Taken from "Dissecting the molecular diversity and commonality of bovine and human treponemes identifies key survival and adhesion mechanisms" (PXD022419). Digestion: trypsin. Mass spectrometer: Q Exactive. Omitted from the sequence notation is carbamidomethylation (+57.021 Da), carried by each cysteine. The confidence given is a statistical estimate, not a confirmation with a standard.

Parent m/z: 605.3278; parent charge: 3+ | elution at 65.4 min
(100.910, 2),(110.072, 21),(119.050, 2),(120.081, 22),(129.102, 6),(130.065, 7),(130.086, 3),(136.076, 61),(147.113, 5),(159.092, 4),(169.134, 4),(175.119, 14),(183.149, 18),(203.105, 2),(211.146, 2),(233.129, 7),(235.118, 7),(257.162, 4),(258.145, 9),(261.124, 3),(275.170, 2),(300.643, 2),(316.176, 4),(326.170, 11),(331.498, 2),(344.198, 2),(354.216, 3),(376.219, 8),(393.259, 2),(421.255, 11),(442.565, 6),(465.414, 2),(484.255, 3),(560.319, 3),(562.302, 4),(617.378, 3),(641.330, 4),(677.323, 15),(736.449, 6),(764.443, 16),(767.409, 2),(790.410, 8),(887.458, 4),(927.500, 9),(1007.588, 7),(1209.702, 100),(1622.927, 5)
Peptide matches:
#1 LGIHPVFYPIDWTQK	0.99
Modifications: none
Monoisotopic mass: 1812.9563 Da
Precursor mass error: +2.9 ppm
Explained intensity: 57%
Backbone bonds with an ion: 10 of 14
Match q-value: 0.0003
Protein: Solute-binding protein family 3/N-terminal domain-containing protein (HMPREF9195_01311, A0AA87TET7)
Stretches of unproven order: L1-H4, P5-V6
Peak identities:
m/z 110.072: Imm-H
m/z 120.081: Imm-F
m/z 129.102: y1-H2O
m/z 130.086: y1-NH3
m/z 136.076: Imm-Y
m/z 147.113: y1
m/z 159.092: Imm-W
m/z 233.129: internal YP-CO
m/z 235.118: internal HP
m/z 257.162: y2-H2O
m/z 258.145: y2-NH3
m/z 261.124: internal YP
m/z 275.170: y2
m/z 326.170: internal PID
m/z 344.198: internal PVF
m/z 376.219: y3
m/z 393.259: a4
m/z 421.255: b4
m/z 560.319: b10-H2O++
m/z 562.302: y4
m/z 617.378: b6
m/z 677.323: y5
m/z 736.449: a7
m/z 764.443: b7
m/z 790.410: y6
m/z 887.458: y7
m/z 927.500: b8